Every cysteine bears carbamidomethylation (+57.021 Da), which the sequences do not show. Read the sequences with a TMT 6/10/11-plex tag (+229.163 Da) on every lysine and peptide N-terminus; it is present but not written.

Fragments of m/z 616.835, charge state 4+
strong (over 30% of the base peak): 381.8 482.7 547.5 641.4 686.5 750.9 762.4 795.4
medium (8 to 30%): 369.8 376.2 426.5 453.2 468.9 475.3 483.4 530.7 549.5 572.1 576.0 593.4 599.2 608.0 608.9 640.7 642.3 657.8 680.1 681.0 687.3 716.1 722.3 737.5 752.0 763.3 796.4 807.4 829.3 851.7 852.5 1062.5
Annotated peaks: {"376.2": "y(1)", "381.8": "y(4)^2", "453.2": "b(3)-18", "547.5": "b(9)^2", "576.0": "b(10)^2", "593.4": "y(7)^2", "640.7": "b(11)^2", "641.4": "b(5)", "642.3": "b(5)+i", "657.8": "y(8)^2", "686.5": "y(9)^2", "750.9": "y(10)^2", "762.4": "y(4)", "763.3": "y(4)+i", "795.4": "b(13)^2", "807.4": "y(11)^2", "851.7": "b(7)", "852.5": "b(14)^2"}
Best hit: AIGAVPLIQ[Deamidated]GEYM[Oxidation]IPCEK (prob. 85%); else anything else (prob. 15%)
Chemical formula: C105[13C]8H184N22[15N]2O32S2
Intensity explained: 63%
Bond coverage: 9 of 17
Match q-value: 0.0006
From protein: Cathepsin D (CTSD, P07339)
Taxon: Homo sapiens
Measured neutral mass: 2463.311 Da
Residues whose order the peaks leave open: A1-V5, P6-L7, Y12-M13, P15-E17

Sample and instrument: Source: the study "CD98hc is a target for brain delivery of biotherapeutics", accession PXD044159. The sample under study is from Homo sapiens. Cleavage enzyme: trypsin. The peptide ions were fragmented by CID; the mass spectrometer was Orbitrap Fusion. The fragment scans are low resolution (about ±0.5 m/z).